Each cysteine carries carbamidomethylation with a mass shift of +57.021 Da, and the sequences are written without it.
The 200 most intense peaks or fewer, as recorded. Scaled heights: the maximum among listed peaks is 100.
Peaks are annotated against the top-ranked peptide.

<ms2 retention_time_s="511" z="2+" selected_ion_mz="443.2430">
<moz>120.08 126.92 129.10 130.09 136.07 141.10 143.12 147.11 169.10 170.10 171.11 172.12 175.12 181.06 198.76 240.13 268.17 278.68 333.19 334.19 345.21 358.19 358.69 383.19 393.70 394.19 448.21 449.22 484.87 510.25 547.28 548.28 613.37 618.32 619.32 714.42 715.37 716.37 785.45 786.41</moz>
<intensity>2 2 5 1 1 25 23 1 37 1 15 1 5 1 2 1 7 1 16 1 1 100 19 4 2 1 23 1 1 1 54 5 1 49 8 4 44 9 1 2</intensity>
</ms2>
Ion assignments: 141.10 [int AP-CO], 143.12 [a2], 169.10 [int AP], 170.10 [int AP isotope], 171.11 [b2], 172.12 [b2 isotope], 175.12 [y1], 240.13 [int APA], 268.17 [b3], 333.19 [y3], 334.19 [y3 isotope], 358.19 [y7 2+], 358.69 [y7 2+ isotope], 383.19 [int PAVD], 448.21 [y4], 547.28 [y5], 548.28 [y5 isotope], 618.32 [y6], 619.32 [y6 isotope], 715.37 [y7], 716.37 [y7 isotope], 786.41 [y8]
Candidate sequences:
#1 VAPAVDASR | almost certain
Mods: none | Elemental formula: C37H64N12O13 | Monoisotopic mass: 884.4716 Da | Backbone bonds with an ion: 7 of 8 | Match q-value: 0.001 | Protein's organism: Stylophora pistillata | Measured neutral mass: 884.471 Da

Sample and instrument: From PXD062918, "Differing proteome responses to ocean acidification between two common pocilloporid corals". The sample was obtained from Stylophora pistillata. Sample details: material: whole body tissue; treatment: seawater pCO2 ~940 ppm; time: 62 days; medium: seawater at 28 C; method: Q Exactive HF, label-free. Protease used: trypsin. The data were collected using HCD fragmentation.